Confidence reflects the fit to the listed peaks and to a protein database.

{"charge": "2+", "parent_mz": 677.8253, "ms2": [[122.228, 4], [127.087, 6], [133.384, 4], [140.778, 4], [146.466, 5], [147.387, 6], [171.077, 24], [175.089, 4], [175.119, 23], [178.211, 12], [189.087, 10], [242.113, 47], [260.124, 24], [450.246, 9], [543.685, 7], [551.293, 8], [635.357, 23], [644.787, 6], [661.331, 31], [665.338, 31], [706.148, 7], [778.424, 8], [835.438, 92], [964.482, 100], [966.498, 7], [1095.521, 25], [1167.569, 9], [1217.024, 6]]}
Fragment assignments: y1 (175.119), y3 (450.246), y4 (551.293), y5 (665.338), y6 (778.424), y7 (835.438), y8 (964.482), y9 (1095.521), b2 (189.087), b3 (260.124), b2-H2O (171.077), b3-H2O (242.113)
Putative peptide: TSAMEGLNTFQR (99%)
Modified residues: none
Mass error: +1.0 ppm
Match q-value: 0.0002

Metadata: Organisms in this study: Spodoptera frugiperda and Trichoplusia ni. Sample details: strain: High Five; material: cells; extract: tryptic peptides, high pH reversed-phase prefractionated; method: MaxQuant Andromeda peak list, HCD FTMS. Peptides were generated by digestion with trypsin. Fragment m/z values are singly charged equivalents where a charge could be assigned, and as recorded otherwise.